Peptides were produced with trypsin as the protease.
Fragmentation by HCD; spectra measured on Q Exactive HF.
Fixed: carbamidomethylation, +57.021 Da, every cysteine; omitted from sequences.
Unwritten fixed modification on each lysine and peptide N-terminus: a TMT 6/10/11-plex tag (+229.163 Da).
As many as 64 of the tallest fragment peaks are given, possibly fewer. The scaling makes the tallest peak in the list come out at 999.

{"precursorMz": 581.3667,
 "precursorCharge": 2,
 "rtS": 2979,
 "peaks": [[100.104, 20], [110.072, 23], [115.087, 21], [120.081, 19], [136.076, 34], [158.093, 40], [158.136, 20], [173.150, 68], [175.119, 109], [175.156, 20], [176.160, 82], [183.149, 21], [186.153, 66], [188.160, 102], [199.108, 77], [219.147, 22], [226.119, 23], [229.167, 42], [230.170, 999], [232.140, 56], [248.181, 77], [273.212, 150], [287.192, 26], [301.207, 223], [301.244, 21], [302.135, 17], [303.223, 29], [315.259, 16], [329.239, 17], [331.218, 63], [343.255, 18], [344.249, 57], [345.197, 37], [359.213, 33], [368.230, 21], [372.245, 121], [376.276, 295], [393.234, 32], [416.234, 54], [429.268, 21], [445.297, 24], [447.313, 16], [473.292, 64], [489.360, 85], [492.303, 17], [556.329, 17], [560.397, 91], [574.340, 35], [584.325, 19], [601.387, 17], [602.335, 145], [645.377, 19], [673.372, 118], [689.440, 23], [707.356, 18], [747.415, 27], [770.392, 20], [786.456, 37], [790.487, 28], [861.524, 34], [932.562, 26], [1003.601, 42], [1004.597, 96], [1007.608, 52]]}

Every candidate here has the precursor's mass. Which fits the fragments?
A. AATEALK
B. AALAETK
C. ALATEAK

Answer: A, AATEALK. For the b and y ions, the match counts are 12 for A, 6 for B and 5 for C.

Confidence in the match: firm
Ions assigned: cleaved tag = 230.17, y1+ = 376.28, b1+ = 301.21, a1+ = 273.21, b4+ = 602.34, b2+ = 372.25, b5+ = 673.37, y3+ = 560.40, y2+ = 489.36, b3+ = 473.29, a2+ = 344.25, b6+ = 786.46, a4+ = 574.34, y6+ = 861.52, y5+ = 790.49, a3+ = 445.30, y4+ = 689.44, b4-H2O+ = 584.33, a5+ = 645.38, int ATE = 302.14